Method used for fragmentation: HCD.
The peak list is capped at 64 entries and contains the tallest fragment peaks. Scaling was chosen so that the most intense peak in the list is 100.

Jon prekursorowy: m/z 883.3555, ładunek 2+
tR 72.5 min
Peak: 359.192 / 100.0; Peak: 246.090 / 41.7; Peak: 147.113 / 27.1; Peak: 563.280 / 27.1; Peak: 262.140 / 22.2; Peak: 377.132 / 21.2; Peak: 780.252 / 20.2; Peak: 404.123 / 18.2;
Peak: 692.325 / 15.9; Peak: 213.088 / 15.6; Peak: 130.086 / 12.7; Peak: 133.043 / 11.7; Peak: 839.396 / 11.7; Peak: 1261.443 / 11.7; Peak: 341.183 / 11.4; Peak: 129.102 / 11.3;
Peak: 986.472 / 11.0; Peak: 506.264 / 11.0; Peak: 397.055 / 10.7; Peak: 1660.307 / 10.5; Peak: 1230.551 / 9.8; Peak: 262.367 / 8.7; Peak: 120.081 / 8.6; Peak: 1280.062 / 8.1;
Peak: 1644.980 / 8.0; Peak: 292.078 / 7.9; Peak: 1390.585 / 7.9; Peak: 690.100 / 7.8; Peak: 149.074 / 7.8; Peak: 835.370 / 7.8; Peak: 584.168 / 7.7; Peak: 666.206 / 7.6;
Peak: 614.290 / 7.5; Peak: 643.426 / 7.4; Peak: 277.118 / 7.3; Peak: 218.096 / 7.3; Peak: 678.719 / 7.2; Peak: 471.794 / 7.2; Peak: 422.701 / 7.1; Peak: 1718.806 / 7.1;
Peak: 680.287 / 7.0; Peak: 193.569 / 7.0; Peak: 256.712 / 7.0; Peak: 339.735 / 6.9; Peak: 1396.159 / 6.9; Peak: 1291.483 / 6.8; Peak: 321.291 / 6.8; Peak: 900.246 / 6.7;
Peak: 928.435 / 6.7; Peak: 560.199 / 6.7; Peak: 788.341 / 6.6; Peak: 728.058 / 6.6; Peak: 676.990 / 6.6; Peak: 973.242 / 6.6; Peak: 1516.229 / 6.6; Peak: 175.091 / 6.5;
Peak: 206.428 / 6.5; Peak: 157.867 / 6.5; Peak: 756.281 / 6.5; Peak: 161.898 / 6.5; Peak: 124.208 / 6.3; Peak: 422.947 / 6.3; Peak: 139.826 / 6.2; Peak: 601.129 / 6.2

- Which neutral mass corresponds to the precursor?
  The expression (m/z − 1.00728) × 2 evaluates to 1764.696 Da.

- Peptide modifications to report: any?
  Modified: yes (carbamylation on the N-terminus and carbamidomethylation on C4).

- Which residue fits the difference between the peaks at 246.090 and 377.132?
  Gap of 131.042 observed, consistent with residue mass 131.040 for methionine (M).

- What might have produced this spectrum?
  - [Carbamyl]-AMMC[Carbamidomethyl]NEFFEGFPDK	confident, 99%

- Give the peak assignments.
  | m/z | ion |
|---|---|
| 147.113 | y(1) +K |
| 262.140 | y(2) +D |
| 359.192 | y(3) +P |
| 506.264 | y(4) +F |
| 563.280 | y(5) +G |
| 692.325 | y(6) +E |
| 839.396 | y(7) +F |
| 986.472 | y(8) +F |
| 246.090 | b(2) +[Carbamyl]-AM |
| 377.132 | b(3) +M |
| 780.252 | b(6) +C[Carbamidomethyl]NE |
| 129.102 | y(1)-18 |
| 130.086 | y(1)-17 |
| 341.183 | y(3)-18 |
| 218.096 | a(2) |
| 213.088 | int. PD |
| 277.118 | int. EF |
| 292.078 | int. MC[Carbamidomethyl] |
| 404.123 | int. C[Carbamidomethyl]NE |
| 120.081 | immonium F |
| 133.043 | immonium C(cam) |

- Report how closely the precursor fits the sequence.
  We calculate m/z 883.3546, so the error is +1.0 ppm.